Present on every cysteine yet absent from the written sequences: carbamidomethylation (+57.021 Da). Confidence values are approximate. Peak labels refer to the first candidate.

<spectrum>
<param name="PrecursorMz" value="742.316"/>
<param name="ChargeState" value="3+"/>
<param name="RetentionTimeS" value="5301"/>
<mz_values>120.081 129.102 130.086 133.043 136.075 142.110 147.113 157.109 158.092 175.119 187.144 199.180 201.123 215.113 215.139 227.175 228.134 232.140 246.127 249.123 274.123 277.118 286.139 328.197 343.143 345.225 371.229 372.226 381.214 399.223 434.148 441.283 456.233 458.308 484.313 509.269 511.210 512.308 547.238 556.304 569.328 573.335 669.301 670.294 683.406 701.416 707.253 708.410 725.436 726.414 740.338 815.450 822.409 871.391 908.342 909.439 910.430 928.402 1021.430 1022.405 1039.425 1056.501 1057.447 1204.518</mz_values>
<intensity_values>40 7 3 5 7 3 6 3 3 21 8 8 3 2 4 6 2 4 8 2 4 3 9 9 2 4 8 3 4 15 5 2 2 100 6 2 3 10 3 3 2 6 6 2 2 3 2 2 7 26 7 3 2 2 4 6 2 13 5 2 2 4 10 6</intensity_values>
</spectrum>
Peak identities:
  120.081 imm. F
  129.102 y1-H2O
  130.086 y1-NH3
  133.043 a1
  147.113 y1
  246.127 a2
  274.123 b2
  381.214 y3
  434.148 b3
  509.269 y4
  547.238 b4
  669.301 y5
  740.338 y6
  871.391 y7
  908.342 b7
  928.402 y8
  1021.430 b8
  1039.425 y9-H2O
  1057.447 y9
  1204.518 y10
Rank 1: CICLCSNLFEGMACQSFK, firm
Modifications: only the fixed ones
Calculated monoisotopic mass: 2223.9244 Da
Bond coverage: 13 of 17
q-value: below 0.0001
Neutral mass: 2223.926 Da
Residues the ladder does not order: C1-I2, C5-N7, S16-F17

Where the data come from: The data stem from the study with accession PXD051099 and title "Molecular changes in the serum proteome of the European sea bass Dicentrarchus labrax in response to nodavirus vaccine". Sample source (organism): Dicentrarchus labrax. Digestion enzyme: trypsin. These spectra were measured on Orbitrap Exploris 480.